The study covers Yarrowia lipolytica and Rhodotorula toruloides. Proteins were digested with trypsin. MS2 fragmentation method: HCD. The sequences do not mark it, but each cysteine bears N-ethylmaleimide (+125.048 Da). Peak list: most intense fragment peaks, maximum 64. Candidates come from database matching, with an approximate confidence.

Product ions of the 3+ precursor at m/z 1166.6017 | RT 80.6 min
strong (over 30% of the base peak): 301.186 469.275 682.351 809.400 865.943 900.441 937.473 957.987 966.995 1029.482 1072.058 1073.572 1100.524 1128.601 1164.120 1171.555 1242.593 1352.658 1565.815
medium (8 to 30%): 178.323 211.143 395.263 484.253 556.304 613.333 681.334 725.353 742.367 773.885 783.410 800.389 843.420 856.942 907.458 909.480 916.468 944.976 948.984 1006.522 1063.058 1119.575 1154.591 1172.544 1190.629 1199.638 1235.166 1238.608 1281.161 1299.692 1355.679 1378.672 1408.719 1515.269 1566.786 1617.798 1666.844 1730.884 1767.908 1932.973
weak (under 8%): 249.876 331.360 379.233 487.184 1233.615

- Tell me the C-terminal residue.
  Lysine, K.

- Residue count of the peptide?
  The peptide has 37 residues.

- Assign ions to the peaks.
  301.186 -> y3 +PGK; 469.275 -> y5 +PA; 556.304 -> y6 +S; 613.333 -> y7 +G; 742.367 -> y8 +E; 843.420 -> y9 +T; 900.441 -> y10 +G; 1029.482 -> y11 +E; 1100.524 -> y12 +A; 1171.555 -> y13 +A; 1242.593 -> y14 +A; 1355.679 -> y15 +I; 1565.815 -> y17 +PL; 783.410 -> y17^2; 1666.844 -> y18 +T; 1767.908 -> y19 +T; 1073.572 -> y23^2; 1281.161 -> y28^2; 1408.719 -> y31^2 +PGT; 484.253 -> b4; 682.351 -> b6 +PT; 937.473 -> b9 +PGT; 1238.608 -> b12 +PGF; 1352.658 -> b14 +GG; 725.353 -> b15^2 +P; 773.885 -> b16^2 +P; 1617.798 -> b17 +A; 809.400 -> b17^2; 1730.884 -> b18 +I; 865.943 -> b18^2; 916.468 -> b19^2 +T; 1932.973 -> b20 +T; 966.995 -> b20^2; 1072.058 -> b22^2 +PL; 1128.601 -> b23^2 +I; 1164.120 -> b24^2 +A; 1199.638 -> b25^2 +A; 1235.166 -> b26^2 +A; 1299.692 -> b27^2 +E; 1515.269 -> b32^2; 800.389 -> b17-H2O^2; 856.942 -> b18-H2O^2; 907.458 -> b19-H2O^2; 957.987 -> b20-H2O^2; 1006.522 -> b21-H2O^2; 1063.058 -> b22-H2O^2; 1190.629 -> b25-H2O^2; 909.480 -> a9; 211.143 -> PL internal; 379.233 -> PPAI internal; 395.263 -> PLIA internal

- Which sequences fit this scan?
  RTPEPTPGTPGFGGPPAITTPLIAAAEGTEGSPAPGK
Chance of being right: 0.98